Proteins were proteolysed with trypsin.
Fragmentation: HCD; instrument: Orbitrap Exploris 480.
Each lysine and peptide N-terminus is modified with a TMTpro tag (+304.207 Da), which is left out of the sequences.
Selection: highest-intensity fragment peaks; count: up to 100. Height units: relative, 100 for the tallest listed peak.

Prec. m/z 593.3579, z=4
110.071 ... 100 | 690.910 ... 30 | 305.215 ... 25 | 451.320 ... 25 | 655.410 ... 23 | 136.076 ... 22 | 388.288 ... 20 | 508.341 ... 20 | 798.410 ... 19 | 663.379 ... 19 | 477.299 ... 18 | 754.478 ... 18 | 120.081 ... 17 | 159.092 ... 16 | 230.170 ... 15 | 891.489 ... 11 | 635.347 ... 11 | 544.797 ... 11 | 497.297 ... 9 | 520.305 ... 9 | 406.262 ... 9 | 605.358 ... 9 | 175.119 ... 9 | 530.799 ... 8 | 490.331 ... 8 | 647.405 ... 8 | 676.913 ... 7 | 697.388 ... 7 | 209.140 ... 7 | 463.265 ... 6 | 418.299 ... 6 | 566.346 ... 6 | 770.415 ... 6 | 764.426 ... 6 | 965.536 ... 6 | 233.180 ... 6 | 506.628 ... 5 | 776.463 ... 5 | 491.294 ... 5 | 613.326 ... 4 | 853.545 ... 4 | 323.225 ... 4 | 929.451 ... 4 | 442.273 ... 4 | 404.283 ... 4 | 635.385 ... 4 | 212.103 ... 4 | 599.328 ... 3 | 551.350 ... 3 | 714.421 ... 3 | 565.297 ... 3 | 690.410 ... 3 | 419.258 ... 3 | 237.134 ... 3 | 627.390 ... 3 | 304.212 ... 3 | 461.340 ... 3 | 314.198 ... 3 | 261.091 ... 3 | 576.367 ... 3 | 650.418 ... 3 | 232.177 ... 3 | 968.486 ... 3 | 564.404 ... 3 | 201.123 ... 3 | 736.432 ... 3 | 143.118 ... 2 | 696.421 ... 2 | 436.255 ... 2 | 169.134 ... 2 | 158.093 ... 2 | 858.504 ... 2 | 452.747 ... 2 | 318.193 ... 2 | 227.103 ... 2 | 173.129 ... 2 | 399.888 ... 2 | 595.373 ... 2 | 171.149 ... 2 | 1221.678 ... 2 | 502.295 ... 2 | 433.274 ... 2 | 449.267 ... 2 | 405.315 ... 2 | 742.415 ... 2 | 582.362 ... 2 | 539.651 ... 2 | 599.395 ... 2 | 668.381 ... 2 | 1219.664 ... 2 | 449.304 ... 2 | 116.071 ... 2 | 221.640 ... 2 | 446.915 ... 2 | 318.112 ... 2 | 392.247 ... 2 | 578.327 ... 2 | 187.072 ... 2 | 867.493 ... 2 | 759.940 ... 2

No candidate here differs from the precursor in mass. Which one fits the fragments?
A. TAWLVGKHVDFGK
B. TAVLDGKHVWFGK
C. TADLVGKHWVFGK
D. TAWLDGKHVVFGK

Option D: TAWLDGKHVVFGK. For the b and y ions, the match counts are 8 for A, 8 for B, 9 for C and 14 for D.

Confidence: secure
Fragment assignments: 110.071 (H immonium), 690.910 (b7++), 305.215 (tag ion), 451.320 (y1), 655.410 (y3), 508.341 (y2), 663.379 (b3), 477.299 (b2), 754.478 (y4), 120.081 (F immonium), 159.092 (W immonium), 891.489 (b5), 406.262 (b1), 605.358 (int DGK), 490.331 (y2-H2O), 209.140 (int HV-CO), 506.628 (b8+++), 776.463 (b4), 853.545 (y5), 635.385 (a3), 237.134 (int HV), 627.390 (int GKH), 858.504 (b10++), 742.415 (int DGKH), 539.651 (b9+++), 449.304 (a2)